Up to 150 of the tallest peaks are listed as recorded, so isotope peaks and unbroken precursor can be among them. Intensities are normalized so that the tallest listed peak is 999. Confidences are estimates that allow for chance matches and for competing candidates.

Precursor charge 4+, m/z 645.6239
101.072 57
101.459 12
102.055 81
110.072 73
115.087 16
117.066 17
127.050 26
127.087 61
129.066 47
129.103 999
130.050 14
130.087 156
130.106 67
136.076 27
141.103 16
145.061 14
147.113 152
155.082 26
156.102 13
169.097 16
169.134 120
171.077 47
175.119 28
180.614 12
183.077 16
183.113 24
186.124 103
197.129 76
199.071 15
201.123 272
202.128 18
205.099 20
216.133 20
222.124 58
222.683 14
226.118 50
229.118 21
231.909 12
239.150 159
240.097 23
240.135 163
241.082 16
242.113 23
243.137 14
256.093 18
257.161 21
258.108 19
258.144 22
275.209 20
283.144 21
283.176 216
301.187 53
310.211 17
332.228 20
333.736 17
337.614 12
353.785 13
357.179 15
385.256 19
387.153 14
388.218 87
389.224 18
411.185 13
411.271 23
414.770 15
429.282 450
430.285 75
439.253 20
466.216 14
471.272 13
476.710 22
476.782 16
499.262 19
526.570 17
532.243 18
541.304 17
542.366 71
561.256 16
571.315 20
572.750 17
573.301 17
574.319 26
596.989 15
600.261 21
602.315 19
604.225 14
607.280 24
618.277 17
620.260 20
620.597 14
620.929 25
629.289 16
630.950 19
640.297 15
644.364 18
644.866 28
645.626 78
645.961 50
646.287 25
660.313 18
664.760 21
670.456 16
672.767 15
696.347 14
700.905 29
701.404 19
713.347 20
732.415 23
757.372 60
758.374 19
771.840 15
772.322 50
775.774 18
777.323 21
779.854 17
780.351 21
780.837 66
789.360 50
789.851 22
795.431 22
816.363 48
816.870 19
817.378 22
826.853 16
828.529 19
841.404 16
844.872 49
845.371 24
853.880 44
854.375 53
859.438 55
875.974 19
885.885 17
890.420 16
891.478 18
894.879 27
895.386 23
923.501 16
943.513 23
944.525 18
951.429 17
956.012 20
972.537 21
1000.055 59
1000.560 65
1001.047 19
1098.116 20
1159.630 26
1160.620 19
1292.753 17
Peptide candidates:
1. KQKPVLEEQVIKESDASKIPGKK [0.99]
Mods: none
Monoisotopic mass: 2578.4694 Da
Share of listed intensity explained: 50%
Organism: Homo sapiens
Observed mass: 2578.466 Da
Stretches of unproven order: K1-Q2, P4-V5, Q9-V10, E13-D15, A16-S17
Interpreted peaks: 101.072 -> immonium Q, 102.055 -> immonium E, 129.103 -> y1-H2O, 130.087 -> y1-NH3, 130.106 -> y1-H2O 13C, 147.113 -> y1, 239.150 -> b2-H2O, 240.135 -> b2-NH3, 257.161 -> b2, 275.209 -> y2, 283.176 -> int PGK, 310.211 -> int PVL, 332.228 -> y3, 357.179 -> int EQV, 385.256 -> b3, 387.153 -> int EEQ, 411.271 -> y4-H2O, 414.770 -> y8^2+, 429.282 -> y4, 430.285 -> y4 13C, 439.253 -> int PVLE, 476.782 -> b8^2+, 542.366 -> y5, 571.315 -> y11-H2O^2+, 645.626 -> p^4+, 670.456 -> y6, 700.905 -> y13^2+, 701.404 -> y13^2+ 13C, 732.415 -> y20^3+, 828.529 -> y8, 943.513 -> y17^2+, 1000.055 -> y18^2+, 1000.560 -> y18^2+ 13C, 1098.116 -> y20^2+, 1159.630 -> y11, 1292.753 -> b11

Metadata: The sample was prepared from Homo sapiens. The sample: material: fibroblast cells; treatment: interleukin 1-beta; extract: nuclear protein fraction; method: data-dependent LC-MS/MS, Q Exactive, label-free. Enzymatic digestion was performed using trypsin. Fragmentation was carried out by HCD.